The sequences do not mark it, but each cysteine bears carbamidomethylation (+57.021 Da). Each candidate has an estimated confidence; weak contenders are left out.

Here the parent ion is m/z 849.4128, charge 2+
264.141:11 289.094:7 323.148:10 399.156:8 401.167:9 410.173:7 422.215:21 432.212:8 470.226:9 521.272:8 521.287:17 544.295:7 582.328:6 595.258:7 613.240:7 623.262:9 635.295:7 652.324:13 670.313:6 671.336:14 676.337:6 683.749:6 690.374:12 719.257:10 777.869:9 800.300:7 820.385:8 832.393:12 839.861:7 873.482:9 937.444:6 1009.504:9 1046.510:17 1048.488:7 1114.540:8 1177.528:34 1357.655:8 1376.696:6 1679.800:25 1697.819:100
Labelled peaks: y10 at 1046.510, y11 +M at 1177.528, b3 +NHA at 323.148, b4 +V at 422.215, b5 +V at 521.287, b6 +M at 652.324, y13-H2O at 1357.655, b6-NH3 at 635.295, prec at 1697.819, DADV internal at 401.167
What it could be:
#1 NHAVVMPDADVDSTVK | 90%
Chemical formula: C71H116N20O26S
Monoisotopic mass: 1696.8090 Da
Error: +1.2 ppm
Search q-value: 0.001
Taxon: Chlamydomonas reinhardtii
Neutral mass: 1696.811 Da
Order taken from the database: N1-A3, P7-K16

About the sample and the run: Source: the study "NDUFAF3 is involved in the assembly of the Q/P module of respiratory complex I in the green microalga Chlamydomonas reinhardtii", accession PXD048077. The sample is from Chlamydomonas reinhardtii. Sample details: material: purified mitochondria; extract: immunoprecipitation eluate. Digestion: trypsin. Measured on Q Exactive.